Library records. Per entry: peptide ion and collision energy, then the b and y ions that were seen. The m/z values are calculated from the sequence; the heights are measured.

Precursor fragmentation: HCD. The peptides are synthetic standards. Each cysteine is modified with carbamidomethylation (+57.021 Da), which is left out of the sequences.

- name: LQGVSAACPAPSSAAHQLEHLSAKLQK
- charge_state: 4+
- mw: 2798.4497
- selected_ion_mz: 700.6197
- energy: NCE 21
m/z	Abundance	annotation
1431.807	1	y12
1201.616	2	y23++
1122.581	4	y21++
1087.063	11	y20++
1007.047	75	y19++
958.521	6	y18++
955.467	7	b10
938.455	1	b19++
923.003	100	y17++
896.129	2	y26+++
874.476	5	y16++
853.443	99	y25+++
842.436	2	b25+++
834.436	7	y24+++
830.960	3	y15++
801.413	89	y23+++
787.377	22	b8
772.402	16	y22+++
751.926	3	y13++
748.723	20	y21+++
738.364	1	b22+++
725.044	36	y20+++
716.407	2	y12++
709.353	2	b21+++
674.420	4	y6
671.701	50	y19+++
639.350	1	y18+++
627.346	12	b7
615.671	36	y17+++
556.309	8	b6
485.272	4	b5
477.940	1	y12+++
462.785	1	y8++
398.240	35	b4
388.255	1	y3
299.171	18	b3
275.171	1	y2
242.150	79	b2

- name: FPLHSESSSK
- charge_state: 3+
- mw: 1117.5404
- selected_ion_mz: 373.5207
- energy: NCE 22
m/z	Abundance	annotation
885.410	1	b8
874.427	1	y8
798.378	1	b7
761.342	9	y7
711.346	1	b6
624.284	10	y6
537.251	2	y5
495.271	1	b4
486.243	100	y9++
443.209	3	b8++
437.717	18	y8++
408.209	5	y4
399.693	1	b7++
381.175	18	y7++
358.213	1	b3
356.177	1	b6++
321.177	1	y3
312.645	1	y6++
291.655	1	b5++
248.139	2	b4++
245.128	2	b2
234.145	2	y2
204.608	1	y4++
147.113	2	y1

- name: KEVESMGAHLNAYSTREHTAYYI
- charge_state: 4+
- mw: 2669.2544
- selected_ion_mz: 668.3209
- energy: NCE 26
m/z	Abundance	annotation
1188.556	3	b21++
1107.024	3	b20++
969.446	2	b9
851.415	2	y14++
848.060	8	y22+++
847.061	13	b22+++
832.387	5	b8
805.046	3	y21+++
792.706	100	b21+++
772.023	4	y20+++
738.352	95	b20+++
729.009	7	y19+++
715.840	3	b13++
714.673	17	b19+++
699.999	10	y18+++
680.990	16	b18+++
634.309	7	b12++
630.313	3	y5
598.790	5	b11++
541.769	6	b10++
529.266	2	y4
486.256	2	b4
485.227	12	b9++
458.229	4	y3
357.213	2	b3
295.165	64	y2
258.145	2	b2
132.102	32	y1

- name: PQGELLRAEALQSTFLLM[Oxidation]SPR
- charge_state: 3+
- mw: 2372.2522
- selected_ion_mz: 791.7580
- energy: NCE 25
m/z	Abundance	annotation
1494.791	4	b14
1393.743	4	b13
1306.711	10	b12
1195.614	19	y10
1178.653	28	b11
1138.607	20	y20++
1074.578	100	y19++
1067.555	62	y9
1065.569	19	b10
1051.551	6	b19++
1046.067	4	y18++
1008.035	10	b18++
994.532	12	b9
981.546	27	y17++
980.523	31	y8
934.517	12	b17++
925.004	7	y16++
879.476	60	y7
877.975	20	b16++
868.462	7	y15++
865.489	4	b8
821.433	26	b15++
747.899	27	b14++
732.407	71	y6
697.375	40	b13++
690.371	4	y12++
654.853	23	y11++
653.859	97	b12++
638.351	5	b6
619.323	73	y5
589.830	46	b11++
534.281	8	y9++
533.288	38	b10++
525.267	7	b5
506.239	42	y4
497.769	15	b9++
490.765	6	y8++
440.241	17	y7++
433.248	2	b8++
412.183	12	b4
397.730	3	b7++
366.707	3	y6++
359.204	35	y3
310.165	4	y5++
283.140	9	b3
272.172	20	y2
226.119	72	b2
175.119	7	y1

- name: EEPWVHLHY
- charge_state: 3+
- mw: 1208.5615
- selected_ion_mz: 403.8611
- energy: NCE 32
m/z	Abundance	annotation
854.431	26	y6
668.352	38	y5
569.283	39	y4
476.245	21	y7++
432.224	29	y3
427.719	13	y6++
334.679	6	y5++
319.140	100	y2
285.145	12	y4++
259.092	4	b2
182.081	39	y1

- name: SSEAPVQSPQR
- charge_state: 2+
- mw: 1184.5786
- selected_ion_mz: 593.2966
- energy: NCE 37
m/z	Abundance	annotation
1098.554	1	y10
1011.522	4	y9
882.479	15	y8
811.442	100	y7
714.389	13	y6
615.321	28	y5
571.272	1	b6
487.262	19	y4
472.204	1	b5
441.743	2	y8++
406.225	14	y7++
400.230	11	y3
375.151	4	b4
357.698	1	y6++
308.164	1	y5++
304.114	16	b3
303.178	1	y2
175.119	5	y1
175.071	14	b2

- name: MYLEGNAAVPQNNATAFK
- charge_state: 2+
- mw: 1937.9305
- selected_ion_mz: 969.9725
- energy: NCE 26
m/z	Abundance	annotation
1402.707	9	y14
1345.686	3	y13
1231.643	7	y12
1160.606	15	y11
1089.569	14	y10
990.500	100	y9
949.445	7	b9
850.376	4	b8
779.339	7	b7
408.195	3	b3
295.111	11	b2
294.181	5	y2
147.113	3	y1

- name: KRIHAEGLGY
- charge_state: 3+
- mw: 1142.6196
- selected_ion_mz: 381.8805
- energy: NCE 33
m/z	Abundance	annotation
792.448	26	b7
735.426	6	b6
606.383	6	b5
535.346	18	b4
481.780	12	b9++
453.269	12	b8++
398.287	3	b3
396.727	69	b7++
368.217	15	b6++
303.695	19	b5++
285.203	7	b2
268.177	18	b4++
239.103	30	y2
182.081	100	y1